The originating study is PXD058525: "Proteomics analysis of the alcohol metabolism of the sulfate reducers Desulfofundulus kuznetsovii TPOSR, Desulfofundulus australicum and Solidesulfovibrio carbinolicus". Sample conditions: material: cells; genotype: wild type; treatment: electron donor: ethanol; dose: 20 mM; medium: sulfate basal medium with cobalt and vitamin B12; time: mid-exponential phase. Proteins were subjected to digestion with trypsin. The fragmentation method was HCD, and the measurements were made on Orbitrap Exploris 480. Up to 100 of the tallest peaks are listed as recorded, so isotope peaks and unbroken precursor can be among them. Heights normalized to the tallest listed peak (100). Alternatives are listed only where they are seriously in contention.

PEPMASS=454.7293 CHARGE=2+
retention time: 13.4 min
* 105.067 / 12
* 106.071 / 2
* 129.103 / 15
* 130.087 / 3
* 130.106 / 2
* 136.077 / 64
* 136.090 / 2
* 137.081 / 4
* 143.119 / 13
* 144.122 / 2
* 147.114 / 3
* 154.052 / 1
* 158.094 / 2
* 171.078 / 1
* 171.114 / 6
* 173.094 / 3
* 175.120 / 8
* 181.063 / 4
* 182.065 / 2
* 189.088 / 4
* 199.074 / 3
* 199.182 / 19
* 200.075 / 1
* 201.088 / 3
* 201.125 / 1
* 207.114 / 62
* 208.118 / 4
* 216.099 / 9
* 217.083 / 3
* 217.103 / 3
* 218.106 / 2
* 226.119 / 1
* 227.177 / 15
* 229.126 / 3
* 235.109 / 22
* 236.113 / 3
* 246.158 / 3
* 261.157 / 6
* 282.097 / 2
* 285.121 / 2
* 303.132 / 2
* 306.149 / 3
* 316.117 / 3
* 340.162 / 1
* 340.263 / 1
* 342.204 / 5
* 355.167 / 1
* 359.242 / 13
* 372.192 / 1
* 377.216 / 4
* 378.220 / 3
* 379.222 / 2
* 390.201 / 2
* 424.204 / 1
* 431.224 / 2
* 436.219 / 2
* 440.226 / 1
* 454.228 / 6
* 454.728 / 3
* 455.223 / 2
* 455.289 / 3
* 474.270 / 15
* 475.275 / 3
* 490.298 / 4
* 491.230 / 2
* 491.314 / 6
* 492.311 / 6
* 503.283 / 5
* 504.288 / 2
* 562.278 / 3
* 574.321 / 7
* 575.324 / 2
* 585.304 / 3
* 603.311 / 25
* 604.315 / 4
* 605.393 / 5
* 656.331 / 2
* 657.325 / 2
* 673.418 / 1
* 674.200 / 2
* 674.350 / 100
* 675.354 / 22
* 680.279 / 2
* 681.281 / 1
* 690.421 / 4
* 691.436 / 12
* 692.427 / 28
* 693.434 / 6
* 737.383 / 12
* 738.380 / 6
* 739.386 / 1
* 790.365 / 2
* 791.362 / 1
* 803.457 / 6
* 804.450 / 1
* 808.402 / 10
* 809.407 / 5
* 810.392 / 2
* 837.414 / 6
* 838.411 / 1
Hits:
1. AYAEDLAR: near certain, 99%
Calculated monoisotopic mass: 907.4399 Da
Intensity explained: 54%
Bonds covered: 7 of 7
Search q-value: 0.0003
Order not fixed by the main ion series: none
Annotation: y1 at 175.120 | y2 at 246.158 | y3 at 359.242 | y4 at 474.270 | y5 at 603.311 | y6 at 674.350 | y7 at 837.414 | b2 at 235.109 | b3 at 306.149 | y1-NH3 at 158.094 | y4-NH3++ at 229.126 | y5-H2O at 585.304 | y6-NH3 at 657.325 | a2 at 207.114 | prec++ at 454.728 | int AE-CO at 173.094 | int AE at 201.088 | int AED at 316.117 | Y immonium at 136.077 | Y immonium isotope at 137.081 | a2 isotope at 208.118 | b2 isotope at 236.113 | y4 isotope at 475.275 | y5 isotope at 604.315 | y6 isotope at 675.354 | y7 isotope at 838.411
Probable second peptide in the scan: VAYALENK (2+, m/z 454.25): y1 at 147.114 | b2 at 171.114 | y2 at 261.157 | y3 at 390.201 | y4 at 503.283 | y5 at 574.321 | y6 at 737.383